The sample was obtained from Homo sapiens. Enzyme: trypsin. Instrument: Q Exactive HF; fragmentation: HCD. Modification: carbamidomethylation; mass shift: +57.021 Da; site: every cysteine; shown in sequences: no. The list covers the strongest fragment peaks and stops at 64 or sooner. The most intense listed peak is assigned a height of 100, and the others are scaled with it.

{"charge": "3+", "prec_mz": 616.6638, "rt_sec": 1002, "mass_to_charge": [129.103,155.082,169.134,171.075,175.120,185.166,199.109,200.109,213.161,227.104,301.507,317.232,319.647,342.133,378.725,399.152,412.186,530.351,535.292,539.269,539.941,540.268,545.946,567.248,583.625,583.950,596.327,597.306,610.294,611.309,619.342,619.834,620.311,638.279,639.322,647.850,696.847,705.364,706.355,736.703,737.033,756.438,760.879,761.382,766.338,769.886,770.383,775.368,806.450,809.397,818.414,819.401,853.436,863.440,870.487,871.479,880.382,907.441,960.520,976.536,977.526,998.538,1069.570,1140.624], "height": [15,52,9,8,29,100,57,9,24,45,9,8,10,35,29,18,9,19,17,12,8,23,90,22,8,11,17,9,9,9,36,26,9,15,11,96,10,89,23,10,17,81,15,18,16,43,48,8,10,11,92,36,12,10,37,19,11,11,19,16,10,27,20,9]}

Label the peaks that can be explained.
175.12 = y_1, 317.23 = y_2, 530.35 = y_4, 756.44 = y_6, 378.73 = y_6^2+, 870.49 = y_7, 998.54 = y_8, 1069.57 = y_9, 535.29 = y_9^2+, 1140.62 = y_10, 619.34 = y_11^2+, 647.85 = y_12^2+, 705.36 = y_13^2+, 769.89 = y_14^2+, 818.41 = y_15^2+, 545.95 = y_15^3+, 213.16 = b_2, 611.31 = b_6, 696.85 = y_13-17^2+, 760.88 = y_14-18^2+, 809.40 = y_15-18^2+, 761.38 = b_8-18, 185.17 = a_2, 155.08 = internal-GP, 199.11 = internal-PE-28, 227.10 = internal-PE, 342.13 = internal-PED, 399.15 = internal-PEDG, 567.25 = internal-PEDGPA, 770.38 = y_14^2+ 13C

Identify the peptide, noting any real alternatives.
VIPEDGPAAQNPENVK(me)R - 90%